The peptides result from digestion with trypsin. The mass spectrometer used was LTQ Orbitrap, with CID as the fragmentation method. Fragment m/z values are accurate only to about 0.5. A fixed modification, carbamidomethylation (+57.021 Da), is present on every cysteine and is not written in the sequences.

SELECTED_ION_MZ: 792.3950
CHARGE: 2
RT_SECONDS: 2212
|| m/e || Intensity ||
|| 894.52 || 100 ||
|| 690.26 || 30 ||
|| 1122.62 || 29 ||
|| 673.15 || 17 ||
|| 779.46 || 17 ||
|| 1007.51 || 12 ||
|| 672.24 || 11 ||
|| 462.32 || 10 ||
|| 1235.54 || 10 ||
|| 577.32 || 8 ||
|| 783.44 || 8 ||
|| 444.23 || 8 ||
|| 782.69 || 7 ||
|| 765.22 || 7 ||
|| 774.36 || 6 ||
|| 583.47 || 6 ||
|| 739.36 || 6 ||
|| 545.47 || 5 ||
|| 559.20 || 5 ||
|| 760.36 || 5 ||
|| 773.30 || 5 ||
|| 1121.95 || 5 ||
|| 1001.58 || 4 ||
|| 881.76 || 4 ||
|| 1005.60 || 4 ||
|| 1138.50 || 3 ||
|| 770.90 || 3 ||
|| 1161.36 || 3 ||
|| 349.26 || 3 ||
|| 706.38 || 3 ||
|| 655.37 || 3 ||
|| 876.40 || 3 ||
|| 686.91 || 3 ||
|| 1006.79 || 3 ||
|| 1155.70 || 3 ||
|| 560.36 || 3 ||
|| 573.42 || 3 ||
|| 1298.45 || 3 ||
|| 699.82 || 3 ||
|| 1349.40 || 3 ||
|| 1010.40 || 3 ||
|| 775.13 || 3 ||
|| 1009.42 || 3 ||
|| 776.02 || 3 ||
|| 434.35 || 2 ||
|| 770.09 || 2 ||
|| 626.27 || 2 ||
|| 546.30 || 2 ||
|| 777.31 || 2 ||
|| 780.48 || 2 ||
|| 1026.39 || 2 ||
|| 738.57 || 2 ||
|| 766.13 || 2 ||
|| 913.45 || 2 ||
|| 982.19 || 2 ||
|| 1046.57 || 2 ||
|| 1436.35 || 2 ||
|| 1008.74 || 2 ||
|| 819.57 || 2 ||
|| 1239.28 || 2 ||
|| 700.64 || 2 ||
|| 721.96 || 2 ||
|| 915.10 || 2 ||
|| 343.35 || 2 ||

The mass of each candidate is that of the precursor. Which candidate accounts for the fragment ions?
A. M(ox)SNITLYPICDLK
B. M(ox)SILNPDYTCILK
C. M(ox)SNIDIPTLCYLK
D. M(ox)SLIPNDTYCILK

Best fit: C

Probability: 99%
Ions assigned: 349.26: b3, 434.35: a4, 444.23: b4-H2O, 462.32: b4, 559.20: b5-H2O, 577.32: b5, 583.47: y4, 672.24: b6-H2O, 673.15: b6-NH3, 690.26: b6, 779.46: y6-H2O, 783.44: precursor-H2O++, 894.52: y7, 1001.58: b9, 1007.51: y8, 1122.62: y9, 1235.54: y10